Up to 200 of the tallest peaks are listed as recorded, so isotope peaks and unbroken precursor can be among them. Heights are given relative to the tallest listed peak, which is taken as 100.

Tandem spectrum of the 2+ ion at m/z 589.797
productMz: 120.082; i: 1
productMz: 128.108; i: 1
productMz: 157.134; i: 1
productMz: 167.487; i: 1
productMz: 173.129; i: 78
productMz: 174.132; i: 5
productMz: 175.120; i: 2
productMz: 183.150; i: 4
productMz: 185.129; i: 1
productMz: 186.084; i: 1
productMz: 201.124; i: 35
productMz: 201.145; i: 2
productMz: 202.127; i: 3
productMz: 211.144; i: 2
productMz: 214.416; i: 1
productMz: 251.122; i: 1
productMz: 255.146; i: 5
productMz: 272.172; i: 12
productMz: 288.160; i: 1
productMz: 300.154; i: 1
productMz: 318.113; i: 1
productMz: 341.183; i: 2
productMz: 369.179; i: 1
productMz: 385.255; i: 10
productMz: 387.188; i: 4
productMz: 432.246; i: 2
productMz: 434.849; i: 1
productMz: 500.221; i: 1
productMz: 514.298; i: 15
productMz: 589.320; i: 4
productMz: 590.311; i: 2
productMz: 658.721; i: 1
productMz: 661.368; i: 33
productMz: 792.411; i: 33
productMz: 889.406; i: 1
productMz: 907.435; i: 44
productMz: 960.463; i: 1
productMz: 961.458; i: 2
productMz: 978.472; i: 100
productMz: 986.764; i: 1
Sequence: SLADMFELPR
Conf.: 99%
Formula: C52H83N13O16S; Calculated mass: 1177.5801 Da; Bonds covered: 7 of 9; Stretches of unproven order: S1-L2, A3-D4
Annotated peaks:
mz,ion
120.082,Imm-F
157.134,internal-LA-CO
173.129,a2
174.132,a2 M+1
175.120,y1
183.150,internal-LP-CO
185.129,internal-LA
201.124,b2
202.127,b2 M+1
211.144,internal-LP
255.146,y2-NH3
272.172,y2
300.154,internal-LAD
318.113,internal-ADM
369.179,b4-H2O
385.255,y3
387.188,b4
500.221,b5-H2O
514.298,y4
661.368,y5
792.411,y6
889.406,b8-H2O
960.463,y8-H2O
978.472,y8

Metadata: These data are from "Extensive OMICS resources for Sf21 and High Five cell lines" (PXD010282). Organisms in this study: Spodoptera frugiperda and Trichoplusia ni. Recorded for this sample: strain: High Five; material: cells; extract: tryptic peptides, high pH reversed-phase prefractionated; method: MaxQuant Andromeda peak list, HCD FTMS. For digestion, trypsin was used. Peaks come from MaxQuant's processed lists, in which most multiply charged fragments are given as 1+.